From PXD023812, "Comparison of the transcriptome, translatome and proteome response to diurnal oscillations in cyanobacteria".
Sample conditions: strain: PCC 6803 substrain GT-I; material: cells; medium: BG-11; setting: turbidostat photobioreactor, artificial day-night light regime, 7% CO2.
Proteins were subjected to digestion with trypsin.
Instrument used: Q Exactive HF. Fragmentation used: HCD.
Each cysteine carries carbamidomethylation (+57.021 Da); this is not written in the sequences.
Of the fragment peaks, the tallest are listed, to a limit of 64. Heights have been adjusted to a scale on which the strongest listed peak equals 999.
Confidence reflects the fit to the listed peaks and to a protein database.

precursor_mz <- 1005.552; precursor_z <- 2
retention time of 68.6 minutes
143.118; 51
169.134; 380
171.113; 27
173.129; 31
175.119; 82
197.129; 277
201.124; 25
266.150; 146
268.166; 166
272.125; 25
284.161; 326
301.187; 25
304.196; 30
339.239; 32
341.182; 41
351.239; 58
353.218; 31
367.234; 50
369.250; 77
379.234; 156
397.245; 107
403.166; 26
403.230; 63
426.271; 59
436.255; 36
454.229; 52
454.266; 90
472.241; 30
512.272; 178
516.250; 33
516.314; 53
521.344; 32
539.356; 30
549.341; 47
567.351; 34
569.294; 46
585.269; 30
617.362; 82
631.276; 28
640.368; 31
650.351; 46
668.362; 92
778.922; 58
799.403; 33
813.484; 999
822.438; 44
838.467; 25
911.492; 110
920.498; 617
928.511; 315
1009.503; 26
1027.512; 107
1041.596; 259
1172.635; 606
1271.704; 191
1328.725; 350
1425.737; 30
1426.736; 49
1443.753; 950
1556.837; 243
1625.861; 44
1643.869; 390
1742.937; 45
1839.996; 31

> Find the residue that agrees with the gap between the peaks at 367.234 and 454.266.
The two peaks differ by 87.032; this matches serine (S), residue mass 87.032.

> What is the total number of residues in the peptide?
Residues: 19.

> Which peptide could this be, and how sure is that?
#1 GIPVSLN[Deamidated]GVMLDPVTLVER, probability 99%

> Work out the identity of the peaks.
813.484  y7
1443.753  y13
920.498  y17²⁺
1172.635  y10
1643.869  y15
169.134  PV-CO internal
1328.725  y12
284.161  PVS internal
928.511  y8
197.129  PV internal
1041.596  y9
1556.837  y14
1271.704  y11
512.272  PVSLN[Deamidated] internal
268.166  b3
266.150  PVS-H2O internal
911.492  y8-NH3
397.245  IPVS internal
454.266  b5
617.362  y5
175.119  y1
403.230  y3
426.271  a5
778.922  y14²⁺
516.314  y4
143.118  a2
367.234  b4
1426.736  y13-NH3
549.341  b6-H2O
569.294  PVSLN[Deamidated]G internal
1742.937  y16
1625.861  y15-H2O
822.438  y15²⁺
436.255  b5-H2O
567.351  b6
339.239  a4
1839.996  y17
173.129  SL-CO internal
539.356  a6
1425.737  y13-H2O
171.113  b2
403.166  N[Deamidated]GVM internal
838.467  b9
272.125  N[Deamidated]GV internal
201.124  SL internal

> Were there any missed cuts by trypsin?
Missed sites: 0.

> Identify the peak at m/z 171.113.
At m/z 171.113 the ion is b2, which denotes the first 2 residues (GI), charge 1+.